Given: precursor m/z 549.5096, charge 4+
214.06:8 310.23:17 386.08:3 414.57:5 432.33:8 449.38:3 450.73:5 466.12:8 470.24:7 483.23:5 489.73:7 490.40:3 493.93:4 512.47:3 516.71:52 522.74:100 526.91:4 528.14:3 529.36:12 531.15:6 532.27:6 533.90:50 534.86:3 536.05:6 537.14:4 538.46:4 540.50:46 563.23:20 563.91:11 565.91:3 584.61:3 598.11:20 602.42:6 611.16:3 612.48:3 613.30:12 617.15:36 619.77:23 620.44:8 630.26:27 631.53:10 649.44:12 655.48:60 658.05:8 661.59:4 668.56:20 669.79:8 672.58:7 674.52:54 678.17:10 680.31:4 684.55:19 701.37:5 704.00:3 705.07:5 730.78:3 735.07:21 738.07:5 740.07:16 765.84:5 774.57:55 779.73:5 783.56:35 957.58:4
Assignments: y(13) 3+ at 522.74 | y(13)-H2O 2+ at 774.57 | b(18) 3+ at 674.52 | y(13) 2+ at 783.56 | b(6) at 630.26 | y(10) 2+ at 619.77 | y(12) 2+ at 735.07 | y(9) 2+ at 563.23 | y(11) 2+ at 684.55 | y(5) 2+ at 310.23 | y(7) 2+ at 432.33 | b(12)-H2O 2+ at 658.05 | b(2) at 214.06 | b(5) at 483.23 | b(9) at 957.58 | b(4) at 386.08
Putative IDs:
1. [Carbamidomethyl]-VGDGPFPTELFDEDGHHIR - fair

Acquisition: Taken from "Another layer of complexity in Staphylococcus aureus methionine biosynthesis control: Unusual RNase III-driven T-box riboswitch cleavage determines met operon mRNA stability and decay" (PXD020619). The material is from Staphylococcus aureus subsp. aureus str. Newman. Sample conditions: strain: Newman; material: cells; medium: chemically defined medium without methionine; treatment: methionine addition after methionine deprivation; dose: 10 mM methionine; time: 240 min after methionine addition; method: Orbitrap Elite, label-free. The digestion used trypsin. Fragmentation was carried out by CID. MS2 resolution: low (0.5 m/z tolerance).